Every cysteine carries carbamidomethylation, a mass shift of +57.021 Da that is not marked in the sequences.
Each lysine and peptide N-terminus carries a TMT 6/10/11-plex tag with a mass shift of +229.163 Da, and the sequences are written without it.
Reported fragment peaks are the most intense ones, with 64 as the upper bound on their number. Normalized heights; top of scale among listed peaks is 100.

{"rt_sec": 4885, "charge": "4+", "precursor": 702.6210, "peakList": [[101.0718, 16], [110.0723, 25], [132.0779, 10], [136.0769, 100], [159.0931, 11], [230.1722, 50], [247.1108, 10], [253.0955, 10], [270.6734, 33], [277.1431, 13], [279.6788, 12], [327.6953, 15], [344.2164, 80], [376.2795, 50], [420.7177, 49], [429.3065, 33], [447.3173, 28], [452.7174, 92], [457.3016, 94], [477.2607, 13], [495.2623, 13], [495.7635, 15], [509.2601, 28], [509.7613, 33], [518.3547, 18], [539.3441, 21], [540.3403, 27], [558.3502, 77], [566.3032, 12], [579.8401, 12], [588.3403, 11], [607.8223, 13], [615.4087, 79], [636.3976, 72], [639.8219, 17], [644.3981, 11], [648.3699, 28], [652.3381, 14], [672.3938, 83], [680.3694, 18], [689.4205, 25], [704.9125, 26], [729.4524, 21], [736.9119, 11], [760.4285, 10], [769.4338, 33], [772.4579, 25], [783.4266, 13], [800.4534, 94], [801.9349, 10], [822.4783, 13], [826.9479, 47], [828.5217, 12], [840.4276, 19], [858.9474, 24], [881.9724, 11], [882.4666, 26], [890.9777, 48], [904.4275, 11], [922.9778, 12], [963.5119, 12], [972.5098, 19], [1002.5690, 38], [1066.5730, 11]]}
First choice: NITNQYQDELHRPM[+15.9949]WPYK
Estimated confidence: moderate, 75%
Also possible: NITNQYQDELHRP[+15.9949]MWPYK (very weak, 15%)
The peaks do not settle the modification site.
From protein: Sulfite reductase, dissimilatory-type alpha subunit (Dhaf_0252, B8G0Q1)
Organism: Desulfitobacterium hafniense
Neutral mass: 2806.455 Da
Peak labels (best match): {"imm(Q)": 101.07, "imm(H)": 110.07, "imm(Y)": 136.08, "imm(W)": 159.09, "intact tag": 230.17, "b1": 344.22, "y1": 376.28, "a2": 429.31, "b2": 457.30, "y2": 539.34, "b3-H2O": 540.34, "b3": 558.35, "y3": 636.40, "a4": 644.40, "y8-CH4SO 2+": 648.37, "b4": 672.39, "y8 2+": 680.37, "y9-CH4SO 2+": 704.91, "y9 2+": 736.91, "a5": 772.46, "b5-NH3": 783.43, "b5": 800.45, "y4": 822.48, "y11-CH4SO 2+": 826.95, "y11 2+": 858.95, "y12-CH4SO 2+": 890.98, "y12 2+": 922.98, "b6": 963.51, "y6-CH4SO": 1002.57, "y6": 1066.57}

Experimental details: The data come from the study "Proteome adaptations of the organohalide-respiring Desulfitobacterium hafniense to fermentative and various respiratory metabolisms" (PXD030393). The sample material stems from Desulfitobacterium hafniense DCB-2. Recorded for this sample: strain: DCB-2; material: cells; extract: OFF-Gel peptide fraction; fraction: 09. The peptides result from digestion with trypsin. Instrument: Orbitrap Fusion Lumos; fragmentation: HCD.